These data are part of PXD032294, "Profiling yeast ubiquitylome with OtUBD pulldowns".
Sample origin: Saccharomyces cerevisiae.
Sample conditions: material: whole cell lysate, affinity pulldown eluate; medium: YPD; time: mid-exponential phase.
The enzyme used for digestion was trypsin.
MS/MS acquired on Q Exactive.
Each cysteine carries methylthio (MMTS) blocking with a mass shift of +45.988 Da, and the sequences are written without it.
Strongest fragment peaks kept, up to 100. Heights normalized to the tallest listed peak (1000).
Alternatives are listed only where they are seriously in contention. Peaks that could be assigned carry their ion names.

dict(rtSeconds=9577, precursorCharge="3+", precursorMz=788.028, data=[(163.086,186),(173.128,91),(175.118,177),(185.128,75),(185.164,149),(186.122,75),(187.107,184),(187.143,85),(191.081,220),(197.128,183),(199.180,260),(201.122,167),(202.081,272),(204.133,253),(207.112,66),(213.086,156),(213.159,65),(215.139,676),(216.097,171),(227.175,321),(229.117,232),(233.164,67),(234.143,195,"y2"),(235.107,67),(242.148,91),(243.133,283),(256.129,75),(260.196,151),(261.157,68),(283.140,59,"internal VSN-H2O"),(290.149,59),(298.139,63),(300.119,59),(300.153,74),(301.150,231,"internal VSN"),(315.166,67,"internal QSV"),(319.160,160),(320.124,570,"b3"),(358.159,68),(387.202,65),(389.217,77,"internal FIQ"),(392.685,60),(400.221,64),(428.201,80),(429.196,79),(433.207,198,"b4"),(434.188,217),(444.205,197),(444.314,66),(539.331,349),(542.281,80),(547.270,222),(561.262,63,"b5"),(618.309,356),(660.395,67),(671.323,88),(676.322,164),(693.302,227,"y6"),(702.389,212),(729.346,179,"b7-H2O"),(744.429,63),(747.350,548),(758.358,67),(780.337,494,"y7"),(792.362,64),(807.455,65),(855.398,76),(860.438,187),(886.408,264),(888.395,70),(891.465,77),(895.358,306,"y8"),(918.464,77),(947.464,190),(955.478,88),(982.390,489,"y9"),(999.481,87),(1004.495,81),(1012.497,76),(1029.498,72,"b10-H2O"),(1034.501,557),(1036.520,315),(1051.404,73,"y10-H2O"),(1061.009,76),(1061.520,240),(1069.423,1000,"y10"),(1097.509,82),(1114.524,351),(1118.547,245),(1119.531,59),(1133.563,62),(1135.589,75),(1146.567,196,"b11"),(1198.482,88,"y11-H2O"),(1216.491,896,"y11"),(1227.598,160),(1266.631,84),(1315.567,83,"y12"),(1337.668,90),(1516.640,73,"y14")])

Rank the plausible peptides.
1. GDFIQSVVSNVFSSDSSNEESK (confident)

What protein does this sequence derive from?
Protein DOP1 (DOP1, Q03921), residues 1079 to 1100.

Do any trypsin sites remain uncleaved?
Missed cleavages: none.